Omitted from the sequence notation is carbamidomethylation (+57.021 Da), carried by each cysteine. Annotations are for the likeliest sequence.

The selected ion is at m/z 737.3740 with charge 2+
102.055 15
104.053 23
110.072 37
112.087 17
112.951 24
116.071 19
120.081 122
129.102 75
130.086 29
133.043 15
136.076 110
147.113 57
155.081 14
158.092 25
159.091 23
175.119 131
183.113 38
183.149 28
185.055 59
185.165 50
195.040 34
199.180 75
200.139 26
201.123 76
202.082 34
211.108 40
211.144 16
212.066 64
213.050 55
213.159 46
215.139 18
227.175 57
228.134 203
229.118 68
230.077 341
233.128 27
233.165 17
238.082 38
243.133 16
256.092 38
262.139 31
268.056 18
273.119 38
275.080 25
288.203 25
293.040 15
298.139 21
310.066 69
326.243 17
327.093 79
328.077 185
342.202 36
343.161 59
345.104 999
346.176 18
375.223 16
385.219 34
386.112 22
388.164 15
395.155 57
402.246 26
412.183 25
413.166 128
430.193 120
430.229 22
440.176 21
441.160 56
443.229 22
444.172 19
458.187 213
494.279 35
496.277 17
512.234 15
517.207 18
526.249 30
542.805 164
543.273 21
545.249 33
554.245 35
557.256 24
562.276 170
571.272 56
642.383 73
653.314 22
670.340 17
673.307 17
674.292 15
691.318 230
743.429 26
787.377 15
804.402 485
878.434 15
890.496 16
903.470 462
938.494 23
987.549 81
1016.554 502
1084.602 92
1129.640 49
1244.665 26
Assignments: 175.119 y1 +R | 288.203 y2 +L | 402.246 y3 +N | 562.276 y4 +C | 691.318 y5 +E | 804.402 y6 +I | 903.470 y7 +V | 1016.554 y8 +L | 1129.640 y9 +I | 1244.665 y10 +D | 230.077 b2 +DN | 345.104 b3 +D | 458.187 b4 +I | 571.272 b5 +L | 670.340 b6 +V | 158.092 y1-NH3 | 385.219 y3-NH3 | 545.249 y4-NH3 | 673.307 y5-H2O | 674.292 y5-NH3 | 787.377 y6-NH3 | 443.229 y7-H2O++ | 212.066 b2-H2O | 213.050 b2-NH3 | 327.093 b3-H2O | 328.077 b3-NH3 | 440.176 b4-H2O | 441.160 b4-NH3 | 554.245 b5-NH3 | 653.314 b6-NH3 | 202.082 a2 | 430.193 a4 | 543.273 a5 | 185.165 int. LV-CO | 199.180 int. IL-CO | 200.139 int. NL-CO | 201.123 int. DI-CO | 213.159 int. LV | 215.139 int. IE-CO | 227.175 int. IL | 228.134 int. NL | 229.118 int. DI | 243.133 int. IE | 275.080 int. CN | 326.243 int. ILV | 342.202 int. DIL | 343.161 int. NDI | 388.164 int. CNL | 517.207 int. IECN | 102.055 E immonium | 112.087 R-NH3 immonium | 133.043 C(cam) immonium
Possible sequences:
1. DNDILVIECNLR | 0.99
Theoretical neutral mass: 1472.7293 Da
Precursor mass error: +2.8 ppm
Matched intensity: 73%
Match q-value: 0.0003
Precursor neutral mass: 1472.733 Da

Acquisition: The enzyme used for digestion was trypsin. Instrument = Q Exactive; fragmentation = HCD.